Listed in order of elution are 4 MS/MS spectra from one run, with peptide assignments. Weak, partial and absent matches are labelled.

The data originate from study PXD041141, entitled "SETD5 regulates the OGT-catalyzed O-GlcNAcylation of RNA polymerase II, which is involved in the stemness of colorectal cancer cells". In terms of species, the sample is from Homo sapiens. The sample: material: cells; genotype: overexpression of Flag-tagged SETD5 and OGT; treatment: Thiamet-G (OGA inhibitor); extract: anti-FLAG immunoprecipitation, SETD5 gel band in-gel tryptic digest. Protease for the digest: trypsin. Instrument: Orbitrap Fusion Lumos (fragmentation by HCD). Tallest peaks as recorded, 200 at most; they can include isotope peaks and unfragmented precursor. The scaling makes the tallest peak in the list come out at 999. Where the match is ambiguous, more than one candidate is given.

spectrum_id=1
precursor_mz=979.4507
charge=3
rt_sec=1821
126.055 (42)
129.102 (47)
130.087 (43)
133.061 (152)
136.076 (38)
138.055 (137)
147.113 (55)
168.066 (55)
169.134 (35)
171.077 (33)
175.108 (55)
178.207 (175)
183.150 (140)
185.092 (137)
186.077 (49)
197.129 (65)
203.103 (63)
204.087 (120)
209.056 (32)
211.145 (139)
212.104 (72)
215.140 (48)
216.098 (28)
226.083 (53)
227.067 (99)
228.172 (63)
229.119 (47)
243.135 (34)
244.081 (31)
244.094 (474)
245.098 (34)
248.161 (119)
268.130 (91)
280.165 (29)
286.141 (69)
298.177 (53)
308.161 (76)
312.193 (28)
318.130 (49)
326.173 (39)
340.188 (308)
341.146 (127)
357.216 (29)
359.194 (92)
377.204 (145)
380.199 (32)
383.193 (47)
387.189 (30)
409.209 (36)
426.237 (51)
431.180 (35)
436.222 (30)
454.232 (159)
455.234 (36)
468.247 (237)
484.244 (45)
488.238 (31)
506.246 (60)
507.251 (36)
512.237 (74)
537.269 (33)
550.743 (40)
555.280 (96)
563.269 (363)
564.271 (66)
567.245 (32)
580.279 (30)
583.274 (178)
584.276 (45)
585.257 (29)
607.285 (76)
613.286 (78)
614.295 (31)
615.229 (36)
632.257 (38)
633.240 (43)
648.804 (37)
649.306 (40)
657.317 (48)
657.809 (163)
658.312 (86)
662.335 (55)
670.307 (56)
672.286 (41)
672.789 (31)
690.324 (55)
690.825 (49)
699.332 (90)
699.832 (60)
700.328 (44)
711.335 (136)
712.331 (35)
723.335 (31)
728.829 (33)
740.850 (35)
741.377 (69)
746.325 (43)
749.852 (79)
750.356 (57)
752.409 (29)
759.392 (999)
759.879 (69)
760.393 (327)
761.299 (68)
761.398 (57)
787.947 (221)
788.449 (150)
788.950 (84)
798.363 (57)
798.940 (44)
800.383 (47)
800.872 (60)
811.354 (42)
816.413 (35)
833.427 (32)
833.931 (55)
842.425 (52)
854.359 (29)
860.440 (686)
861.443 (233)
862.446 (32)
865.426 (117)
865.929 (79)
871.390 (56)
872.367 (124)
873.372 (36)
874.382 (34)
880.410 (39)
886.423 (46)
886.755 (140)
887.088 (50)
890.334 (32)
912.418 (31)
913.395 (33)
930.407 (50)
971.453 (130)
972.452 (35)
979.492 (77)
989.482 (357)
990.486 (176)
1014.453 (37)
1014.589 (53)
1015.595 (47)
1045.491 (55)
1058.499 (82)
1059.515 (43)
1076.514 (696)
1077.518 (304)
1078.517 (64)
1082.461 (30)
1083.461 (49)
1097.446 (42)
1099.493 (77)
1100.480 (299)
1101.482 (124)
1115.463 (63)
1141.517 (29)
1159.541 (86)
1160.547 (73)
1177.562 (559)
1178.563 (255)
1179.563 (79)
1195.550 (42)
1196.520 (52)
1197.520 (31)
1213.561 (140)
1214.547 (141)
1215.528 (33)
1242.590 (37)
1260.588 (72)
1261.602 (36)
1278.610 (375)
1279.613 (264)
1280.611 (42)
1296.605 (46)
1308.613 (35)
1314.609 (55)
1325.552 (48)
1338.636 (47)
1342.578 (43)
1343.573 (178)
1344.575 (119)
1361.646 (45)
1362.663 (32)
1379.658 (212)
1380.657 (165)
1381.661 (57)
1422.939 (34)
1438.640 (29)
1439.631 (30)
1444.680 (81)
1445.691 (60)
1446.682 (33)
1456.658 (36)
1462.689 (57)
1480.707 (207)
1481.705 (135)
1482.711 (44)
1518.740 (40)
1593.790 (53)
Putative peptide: DQPLEQSN(+0.98)SDVEITTTTSETPVGEETK
Probability correct: 95%
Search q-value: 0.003
Peak assignments: 129.102 (y1-H2O+), 130.087 (y1-NH3+), 147.113 (y1+), 169.134 (internal PV-CO), 175.108 (internal TT-CO), 183.150 (internal PL-CO), 185.092 (internal TT-H2O), 197.129 (internal PV), 203.103 (internal TT), 211.145 (internal PL), 215.140 (internal IT), 216.098 (a2+), 226.083 (b2-H2O+), 227.067 (b2-NH3+), 229.119 (internal VE), 243.135 (internal LE), 244.094 (b2+), 245.098 (b2+ isotope), 248.161 (y2+), 268.130 (internal VGE-H2O), 280.165 (internal TPV-H2O), 286.141 (internal VGE), 298.177 (internal TPV), 318.130 (internal TSE), 340.188 (internal PLE), 341.146 (b3+), 359.194 (y3-H2O+), 377.204 (y3+), 380.199 (y7++), 383.193 (internal PVGE), 426.237 (a4+), 431.180 (internal SDVE), 436.222 (b4-H2O+), 454.232 (b4+), 455.234 (b4+ isotope), 468.247 (internal QPLE), 488.238 (y4-H2O+), 506.246 (y4+), 507.251 (y4+ isotope), 512.237 (internal PVGEE), 555.280 (a5+), 563.269 (y5+), 564.271 (y5+ isotope), 580.279 (y11-H2O++), 583.274 (b5+), 584.276 (b5+ isotope), 613.286 (internal PVGEET), 662.335 (y6+), 670.307 (internal PLEQSN(+0.98)), 711.335 (b6+), 712.331 (b6+ isotope), 740.850 (y14++), 741.377 (y7-H2O+), 759.392 (y7+), 760.393 (y7+ isotope), 761.398 (y7+ 2nd isotope), 798.363 (b7+), 842.425 (y8-H2O+), 860.440 (y8+), 861.443 (y8+ isotope), 862.446 (y8+ 2nd isotope), 913.395 (b8+), 989.482 (y9+), 990.486 (y9+ isotope), 1058.499 (y10-H2O+), 1076.514 (y10+), 1077.518 (y10+ isotope), 1078.517 (y10+ 2nd isotope), 1097.446 (b10-H2O+), 1159.541 (y11-H2O+), 1160.547 (y11-H2O+ isotope), 1177.562 (y11+), 1178.563 (y11+ isotope), 1179.563 (y11+ 2nd isotope), 1196.520 (b11-H2O+), 1197.520 (b11-H2O+ isotope), 1260.588 (y12-H2O+), 1261.602 (y12-H2O+ isotope), 1278.610 (y12+), 1279.613 (y12+ isotope), 1280.611 (y12+ 2nd isotope), 1325.552 (b12-H2O+), 1343.573 (b12+), 1344.575 (b12+ isotope), 1361.646 (y13-H2O+), 1379.658 (y13+), 1380.657 (y13+ isotope), 1381.661 (y13+ 2nd isotope), 1438.640 (b13-H2O+), 1439.631 (b13-NH3+), 1456.658 (b13+), 1462.689 (y14-H2O+), 1480.707 (y14+), 1481.705 (y14+ isotope), 1482.711 (y14+ 2nd isotope), 1593.790 (y15+)

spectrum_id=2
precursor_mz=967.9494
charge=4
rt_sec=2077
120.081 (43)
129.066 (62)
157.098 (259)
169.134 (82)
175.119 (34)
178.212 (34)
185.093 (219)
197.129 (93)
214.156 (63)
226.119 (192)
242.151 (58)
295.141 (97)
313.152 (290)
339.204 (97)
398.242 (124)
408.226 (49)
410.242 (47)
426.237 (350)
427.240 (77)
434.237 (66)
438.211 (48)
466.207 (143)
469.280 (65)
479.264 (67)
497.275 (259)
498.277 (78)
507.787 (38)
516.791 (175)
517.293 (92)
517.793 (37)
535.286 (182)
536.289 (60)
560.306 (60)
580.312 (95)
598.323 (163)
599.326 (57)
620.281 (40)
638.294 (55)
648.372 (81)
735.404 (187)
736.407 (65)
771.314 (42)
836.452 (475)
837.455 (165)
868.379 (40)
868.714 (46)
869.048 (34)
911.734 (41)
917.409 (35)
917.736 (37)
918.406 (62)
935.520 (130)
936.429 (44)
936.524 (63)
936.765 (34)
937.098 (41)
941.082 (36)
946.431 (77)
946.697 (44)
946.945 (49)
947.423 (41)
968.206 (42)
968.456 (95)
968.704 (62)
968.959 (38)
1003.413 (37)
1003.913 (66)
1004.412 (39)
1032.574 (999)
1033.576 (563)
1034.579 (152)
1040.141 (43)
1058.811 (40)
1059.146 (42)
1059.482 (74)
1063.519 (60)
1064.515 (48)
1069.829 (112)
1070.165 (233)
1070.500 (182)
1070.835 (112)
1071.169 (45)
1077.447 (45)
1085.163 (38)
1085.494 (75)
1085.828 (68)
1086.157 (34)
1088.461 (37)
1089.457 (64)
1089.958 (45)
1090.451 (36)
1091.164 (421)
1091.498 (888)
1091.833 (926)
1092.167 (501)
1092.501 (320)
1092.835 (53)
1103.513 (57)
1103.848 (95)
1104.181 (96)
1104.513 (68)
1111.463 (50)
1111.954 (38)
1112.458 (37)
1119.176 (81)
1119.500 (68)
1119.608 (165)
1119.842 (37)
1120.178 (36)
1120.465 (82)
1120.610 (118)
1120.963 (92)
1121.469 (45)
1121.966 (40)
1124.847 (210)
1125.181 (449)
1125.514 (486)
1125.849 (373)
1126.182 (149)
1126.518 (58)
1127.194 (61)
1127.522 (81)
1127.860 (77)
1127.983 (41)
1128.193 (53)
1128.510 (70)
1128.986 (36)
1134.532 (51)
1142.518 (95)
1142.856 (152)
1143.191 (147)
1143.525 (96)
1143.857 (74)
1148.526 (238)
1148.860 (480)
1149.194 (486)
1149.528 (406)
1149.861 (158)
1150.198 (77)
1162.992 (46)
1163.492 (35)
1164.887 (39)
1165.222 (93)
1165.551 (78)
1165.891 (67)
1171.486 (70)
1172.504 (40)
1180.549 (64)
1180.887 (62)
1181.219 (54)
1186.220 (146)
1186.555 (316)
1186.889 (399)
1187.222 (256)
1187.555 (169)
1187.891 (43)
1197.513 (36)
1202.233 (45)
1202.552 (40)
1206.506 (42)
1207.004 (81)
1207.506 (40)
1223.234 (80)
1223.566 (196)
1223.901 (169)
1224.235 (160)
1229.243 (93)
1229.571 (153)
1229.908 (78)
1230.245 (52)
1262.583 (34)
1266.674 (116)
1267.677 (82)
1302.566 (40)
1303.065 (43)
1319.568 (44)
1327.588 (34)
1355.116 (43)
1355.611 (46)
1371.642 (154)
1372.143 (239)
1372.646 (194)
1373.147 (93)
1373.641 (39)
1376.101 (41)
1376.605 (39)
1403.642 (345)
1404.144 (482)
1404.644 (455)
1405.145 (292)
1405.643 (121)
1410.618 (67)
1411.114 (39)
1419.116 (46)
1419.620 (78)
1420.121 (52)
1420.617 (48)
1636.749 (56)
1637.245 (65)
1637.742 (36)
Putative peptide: SPQLATPGSSHPGEEEC(+57.02)RN(+0.98)GYSLM(+15.99)FSPVTSLTTASR
Probability correct: 80%
Peak assignments: 120.081 (F immonium), 157.098 (a2+), 169.134 (internal PV-CO), 175.119 (y1+), 185.093 (b2+), 197.129 (internal PV), 214.156 (internal QL-CO), 226.119 (internal PQ), 242.151 (internal QL), 295.141 (b3-H2O+), 313.152 (b3+), 339.204 (internal PQL), 398.242 (a4+), 408.226 (b4-H2O+), 410.242 (internal PQLA), 426.237 (b4+), 427.240 (b4+ isotope), 434.237 (y4+), 466.207 (internal PGSSH), 469.280 (a5+), 479.264 (b5-H2O+), 497.275 (b5+), 498.277 (b5+ isotope), 507.787 (y10-H2O++), 516.791 (y10++), 517.293 (y10++ isotope), 517.793 (y10++ 2nd isotope), 535.286 (y5+), 536.289 (y5+ isotope), 560.306 (y11++), 580.312 (b6-H2O+), 598.323 (b6+), 599.326 (b6+ isotope), 648.372 (y6+), 735.404 (y7+), 736.407 (y7+ isotope), 836.452 (y8+), 837.455 (y8+ isotope), 868.379 (b24+++), 868.714 (b24+++ isotope), 869.048 (b24+++ 2nd isotope), 917.409 (b25+++), 917.736 (b25+++ isotope), 935.520 (y9+), 936.524 (y9+ isotope), 1032.574 (y10+), 1033.576 (y10+ isotope), 1034.579 (y10+ 2nd isotope), 1058.811 (y29+++), 1059.146 (y29+++ isotope), 1059.482 (y29+++ 2nd isotope), 1063.519 (b11+), 1064.515 (b11+ isotope), 1091.164 (y30+++), 1091.498 (y30+++ isotope), 1091.833 (y30+++ 2nd isotope), 1092.167 (y30+++ 3rd isotope), 1119.608 (y11+), 1124.847 (y31+++), 1125.181 (y31+++ isotope), 1125.514 (y31+++ 2nd isotope), 1125.849 (y31+++ 3rd isotope), 1148.526 (y32+++), 1148.860 (y32+++ isotope), 1149.194 (y32+++ 2nd isotope), 1149.528 (y32+++ 3rd isotope), 1162.992 (b22-H2O++), 1163.492 (b22-H2O++ isotope), 1186.220 (y33+++), 1186.555 (y33+++ isotope), 1186.889 (y33+++ 2nd isotope), 1187.222 (y33+++ 3rd isotope), 1266.674 (y12+), 1267.677 (y12+ isotope), 1355.116 (y24++), 1355.611 (y24++ isotope), 1371.642 (y25-CH4SO++), 1372.143 (y25-CH4SO++ isotope), 1372.646 (y25-CH4SO++ 2nd isotope), 1373.147 (y25-CH4SO++ 3rd isotope), 1403.642 (y25++), 1404.144 (y25++ isotope), 1404.644 (y25++ 2nd isotope), 1405.145 (y25++ 3rd isotope), 1419.116 (b26++), 1419.620 (b26++ isotope), 1420.121 (b26++ 2nd isotope), 1420.617 (b26++ 3rd isotope)

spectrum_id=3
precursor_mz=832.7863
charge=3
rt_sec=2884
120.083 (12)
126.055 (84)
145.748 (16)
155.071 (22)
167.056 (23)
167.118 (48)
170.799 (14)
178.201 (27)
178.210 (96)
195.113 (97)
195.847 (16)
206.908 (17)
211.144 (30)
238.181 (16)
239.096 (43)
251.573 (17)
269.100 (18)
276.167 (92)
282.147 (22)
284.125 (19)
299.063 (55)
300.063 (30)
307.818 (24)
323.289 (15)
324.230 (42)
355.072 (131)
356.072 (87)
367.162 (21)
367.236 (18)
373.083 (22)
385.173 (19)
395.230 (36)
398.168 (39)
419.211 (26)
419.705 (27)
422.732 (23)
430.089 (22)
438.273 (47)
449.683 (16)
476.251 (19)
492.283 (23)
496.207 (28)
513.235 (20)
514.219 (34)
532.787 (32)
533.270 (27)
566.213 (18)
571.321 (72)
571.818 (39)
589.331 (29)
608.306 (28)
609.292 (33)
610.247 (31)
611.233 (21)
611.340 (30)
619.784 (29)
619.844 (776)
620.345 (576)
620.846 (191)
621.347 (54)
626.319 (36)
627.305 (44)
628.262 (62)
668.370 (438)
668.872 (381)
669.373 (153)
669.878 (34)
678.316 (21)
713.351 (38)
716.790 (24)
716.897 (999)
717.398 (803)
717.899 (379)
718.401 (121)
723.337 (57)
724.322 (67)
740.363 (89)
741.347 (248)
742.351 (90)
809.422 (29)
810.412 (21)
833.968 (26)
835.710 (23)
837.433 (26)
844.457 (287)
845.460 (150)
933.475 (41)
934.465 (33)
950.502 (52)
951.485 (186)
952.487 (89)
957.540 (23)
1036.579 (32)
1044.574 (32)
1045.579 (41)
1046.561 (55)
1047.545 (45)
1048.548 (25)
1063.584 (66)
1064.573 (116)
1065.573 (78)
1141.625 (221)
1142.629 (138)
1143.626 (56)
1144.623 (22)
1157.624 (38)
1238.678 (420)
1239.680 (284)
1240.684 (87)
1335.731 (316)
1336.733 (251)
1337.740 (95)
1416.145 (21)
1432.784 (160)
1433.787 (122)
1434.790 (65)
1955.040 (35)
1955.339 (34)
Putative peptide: NPN(+0.98)ATELPLLPPPPSLPTIGAETR
Probability correct: 75%
Alternatives: N(+0.98)PNATELPLLPPPPSLPTIGAETR (20%)
The doubt is over which residue is modified.
Peak assignments, assuming the first: 167.118 (internal PP-CO), 195.113 (internal PP), 211.144 (internal LP), 276.167 (y2+), 282.147 (internal PPS), 284.125 (internal PN(+0.98)A), 324.230 (internal LPL), 385.173 (internal PN(+0.98)AT), 395.230 (internal PPSL), 398.168 (b4+), 422.732 (y8++), 476.251 (y4+), 492.283 (internal PPPSL), 514.219 (internal PN(+0.98)ATE), 533.270 (y5+), 571.321 (y11++), 571.818 (y11++ isotope), 610.247 (b6-H2O+), 611.233 (b6-NH3+), 619.844 (y12++), 620.345 (y12++ isotope), 620.846 (y12++ 2nd isotope), 621.347 (y12++ 3rd isotope), 627.305 (internal PN(+0.98)ATEL), 628.262 (b6+), 668.370 (y13++), 668.872 (y13++ isotope), 669.373 (y13++ 2nd isotope), 669.878 (y13++ 3rd isotope), 713.351 (a7+), 716.897 (y14++), 717.398 (y14++ isotope), 717.899 (y14++ 2nd isotope), 718.401 (y14++ 3rd isotope), 723.337 (b7-H2O+), 724.322 (b7-NH3+), 741.347 (b7+), 742.351 (b7+ isotope), 844.457 (y8+), 845.460 (y8+ isotope), 933.475 (b9-H2O+), 934.465 (b9-NH3+), 951.485 (b9+), 952.487 (b9+ isotope), 957.540 (y9+), 1036.579 (a10+), 1044.574 (y10+), 1045.579 (y10+ isotope), 1046.561 (b10-H2O+), 1047.545 (b10-NH3+), 1048.548 (b10-NH3+ isotope), 1064.573 (b10+), 1065.573 (b10+ isotope), 1141.625 (y11+), 1142.629 (y11+ isotope), 1143.626 (y11+ 2nd isotope), 1144.623 (y11+ 3rd isotope), 1238.678 (y12+), 1239.680 (y12+ isotope), 1240.684 (y12+ 2nd isotope), 1335.731 (y13+), 1336.733 (y13+ isotope), 1337.740 (y13+ 2nd isotope), 1432.784 (y14+), 1433.787 (y14+ isotope), 1434.790 (y14+ 2nd isotope)

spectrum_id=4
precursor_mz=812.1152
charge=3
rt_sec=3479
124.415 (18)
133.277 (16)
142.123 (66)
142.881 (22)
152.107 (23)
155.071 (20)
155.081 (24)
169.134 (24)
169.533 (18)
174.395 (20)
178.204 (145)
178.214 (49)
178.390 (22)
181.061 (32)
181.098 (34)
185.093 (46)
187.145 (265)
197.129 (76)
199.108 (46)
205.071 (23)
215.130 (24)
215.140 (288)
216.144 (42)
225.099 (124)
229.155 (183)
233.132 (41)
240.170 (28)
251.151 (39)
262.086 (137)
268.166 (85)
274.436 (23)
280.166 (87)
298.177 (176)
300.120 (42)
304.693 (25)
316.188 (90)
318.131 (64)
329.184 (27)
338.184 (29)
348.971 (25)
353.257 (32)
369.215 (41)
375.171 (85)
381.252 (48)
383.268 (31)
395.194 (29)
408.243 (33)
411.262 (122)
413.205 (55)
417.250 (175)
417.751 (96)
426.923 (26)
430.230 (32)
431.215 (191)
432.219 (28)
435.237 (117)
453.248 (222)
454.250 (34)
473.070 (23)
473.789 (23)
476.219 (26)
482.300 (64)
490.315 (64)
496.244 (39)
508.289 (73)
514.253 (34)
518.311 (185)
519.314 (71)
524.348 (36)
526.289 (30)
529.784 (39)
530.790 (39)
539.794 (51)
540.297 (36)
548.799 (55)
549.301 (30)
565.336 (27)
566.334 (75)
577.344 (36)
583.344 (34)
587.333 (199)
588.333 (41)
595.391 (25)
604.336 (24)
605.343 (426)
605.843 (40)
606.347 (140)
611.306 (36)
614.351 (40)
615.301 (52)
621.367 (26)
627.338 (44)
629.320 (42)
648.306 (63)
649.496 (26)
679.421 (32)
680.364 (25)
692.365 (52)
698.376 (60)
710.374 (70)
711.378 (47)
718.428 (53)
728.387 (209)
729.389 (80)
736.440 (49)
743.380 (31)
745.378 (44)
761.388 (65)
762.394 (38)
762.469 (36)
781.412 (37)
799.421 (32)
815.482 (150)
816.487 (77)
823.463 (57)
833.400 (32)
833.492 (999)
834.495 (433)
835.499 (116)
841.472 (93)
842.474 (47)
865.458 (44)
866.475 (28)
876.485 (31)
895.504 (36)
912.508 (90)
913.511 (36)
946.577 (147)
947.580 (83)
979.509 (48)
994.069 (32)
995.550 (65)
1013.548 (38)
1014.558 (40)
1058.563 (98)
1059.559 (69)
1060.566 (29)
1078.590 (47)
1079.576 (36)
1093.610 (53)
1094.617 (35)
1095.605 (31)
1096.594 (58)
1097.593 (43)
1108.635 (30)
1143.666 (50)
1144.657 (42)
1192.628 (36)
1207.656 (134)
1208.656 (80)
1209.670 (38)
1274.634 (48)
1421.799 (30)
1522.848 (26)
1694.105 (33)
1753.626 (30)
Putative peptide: ITTDPTVLATTLNM(+15.99)LPGLIHSPL
Probability correct: 99%
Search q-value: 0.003
Peak assignments: 155.081 (internal PG), 181.098 (internal PT-H2O), 185.093 (internal SP), 187.145 (a2+), 197.129 (b2-H2O+), 199.108 (internal PT), 215.140 (b2+), 216.144 (b2+ isotope), 225.099 (internal HS), 229.155 (y2+), 251.151 (internal IH), 262.086 (internal NM(+15.99)), 268.166 (internal LPG), 298.177 (b3-H2O+), 300.120 (internal TTD-H2O), 316.188 (b3+), 318.131 (internal TTD), 329.184 (internal TLN), 338.184 (internal IHS), 375.171 (internal LNM(+15.99)), 381.252 (internal LPGL), 408.243 (y8-H2O++), 411.262 (internal PTVL), 413.205 (b4-H2O+), 417.250 (y8++), 417.751 (y8++ isotope), 430.230 (internal TTLN), 431.215 (b4+), 432.219 (b4+ isotope), 435.237 (y4-H2O+), 453.248 (y4+), 454.250 (y4+ isotope), 473.789 (y9++), 476.219 (internal TLNM(+15.99)), 482.300 (internal PTVLA), 518.311 (internal PGLIH), 519.314 (internal PGLIH isotope), 566.334 (y5+), 583.344 (internal PTVLAT), 604.336 (y11++), 605.343 (internal PGLIHS), 606.347 (internal PGLIHS isotope), 611.306 (b6-H2O+), 629.320 (b6+), 679.421 (y6+), 710.374 (b7-H2O+), 711.378 (b7-H2O+ isotope), 718.428 (y7-H2O+), 728.387 (b7+), 729.389 (b7+ isotope), 736.440 (y7+), 815.482 (y8-H2O+), 816.487 (y8-H2O+ isotope), 823.463 (b8-H2O+), 833.492 (y8+), 834.495 (y8+ isotope), 835.499 (y8+ 2nd isotope), 841.472 (b8+), 842.474 (b8+ isotope), 912.508 (b9+), 913.511 (b9+ isotope), 946.577 (y9+), 947.580 (y9+ isotope), 995.550 (b10-H2O+), 1013.548 (b10+), 1014.558 (b10+ isotope), 1093.610 (y10+), 1094.617 (y10+ isotope), 1096.594 (b11-H2O+), 1097.593 (b11-H2O+ isotope), 1143.666 (y11-CH4SO+), 1207.656 (y11+), 1208.656 (y11+ isotope), 1421.799 (y13+), 1522.848 (y14+)